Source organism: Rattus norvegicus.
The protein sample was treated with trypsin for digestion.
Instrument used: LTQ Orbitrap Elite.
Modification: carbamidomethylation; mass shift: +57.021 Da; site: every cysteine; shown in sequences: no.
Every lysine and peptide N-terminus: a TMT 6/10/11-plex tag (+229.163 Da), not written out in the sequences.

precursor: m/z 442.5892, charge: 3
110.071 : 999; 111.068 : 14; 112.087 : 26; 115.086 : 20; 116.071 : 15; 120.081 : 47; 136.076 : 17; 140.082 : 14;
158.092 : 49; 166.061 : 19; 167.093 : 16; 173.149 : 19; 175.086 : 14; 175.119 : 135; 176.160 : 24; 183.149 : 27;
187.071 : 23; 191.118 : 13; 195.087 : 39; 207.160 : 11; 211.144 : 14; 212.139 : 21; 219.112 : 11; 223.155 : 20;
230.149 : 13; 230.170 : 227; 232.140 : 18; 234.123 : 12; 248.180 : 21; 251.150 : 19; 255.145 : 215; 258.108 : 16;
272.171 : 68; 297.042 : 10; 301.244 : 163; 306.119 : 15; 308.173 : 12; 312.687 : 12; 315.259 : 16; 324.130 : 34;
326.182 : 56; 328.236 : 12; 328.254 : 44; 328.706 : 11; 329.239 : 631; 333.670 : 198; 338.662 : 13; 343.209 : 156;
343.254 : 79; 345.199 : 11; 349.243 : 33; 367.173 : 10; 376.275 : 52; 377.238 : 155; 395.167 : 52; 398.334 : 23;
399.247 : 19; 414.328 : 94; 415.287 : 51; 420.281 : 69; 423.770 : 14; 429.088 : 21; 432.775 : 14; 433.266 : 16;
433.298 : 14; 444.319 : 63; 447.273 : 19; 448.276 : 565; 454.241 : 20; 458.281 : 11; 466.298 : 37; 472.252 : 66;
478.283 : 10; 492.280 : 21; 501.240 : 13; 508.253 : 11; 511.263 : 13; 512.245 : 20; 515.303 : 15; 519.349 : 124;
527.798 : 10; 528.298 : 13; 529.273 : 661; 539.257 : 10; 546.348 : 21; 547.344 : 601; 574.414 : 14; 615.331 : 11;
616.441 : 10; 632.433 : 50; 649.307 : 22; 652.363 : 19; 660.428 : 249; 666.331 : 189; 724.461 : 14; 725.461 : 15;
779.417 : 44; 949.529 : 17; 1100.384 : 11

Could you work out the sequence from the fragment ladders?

With a charge of 3+, the precursor at m/z 442.5892 amounts to 1324.746 Da as a neutral molecule.

Reading the y ions from the C-terminus, with water plus a proton (19.018) as the start:
y1 175.119: +156.101 = R
y2 272.171: +97.052 = P
y3 343.209: +71.038 = A
y4 472.252: +129.043 = E
y5 529.273: +57.021 = G
y6 666.331: +137.058 = H
y7 779.417: +113.086 = L/I
y9 949.529: +170.112 = a gap that fits A + V, or G + L/I (order open)
Step from the final y ion to the whole peptide (MH+): 376.22 = F with the terminal +229.16

b ions in order from the N-terminus, measured from a proton (1.007):
b1 377.238: +376.231 = F with the terminal +229.16
b2 448.276: +71.038 = A
b3 547.344: +99.068 = V
b4 660.428: +113.084 = L/I

The peptide comes out as FAVLHGEAPR, calculated mass 1324.745 Da. These steps cannot tell L from I.

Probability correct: 99%
What each peak is: 110.071 = imm(H) | 112.087 = imm(R-NH3) | 120.081 = imm(F) | 158.092 = y1-NH3 | 167.093 = internal HG-CO | 175.119 = y1 | 187.071 = internal GE | 195.087 = internal HG | 223.155 = internal LH-CO | 230.170 = cleaved tag | 251.150 = internal LH | 255.145 = y2-NH3 | 258.108 = internal GEA | 272.171 = y2 | 306.119 = internal HGE-H2O | 308.173 = internal LHG | 324.130 = internal HGE | 326.182 = y3-NH3 | 333.670 = y6 2+ | 343.209 = y3 | 349.243 = a1 | 377.238 = b1 | 395.167 = internal HGEA | 399.247 = b5 2+ | 420.281 = a2 | 448.276 = b2 | 454.241 = y4-H2O | 472.252 = y4 | 492.280 = b7 2+ | 511.263 = y5-H2O | 512.245 = y5-NH3 | 519.349 = a3 | 527.798 = b8 2+ | 528.298 = b8 2+ 13C | 529.273 = y5 | 547.344 = b3 | 632.433 = a4 | 649.307 = y6-NH3 | 660.428 = b4 | 666.331 = y6 | 779.417 = y7 | 949.529 = y9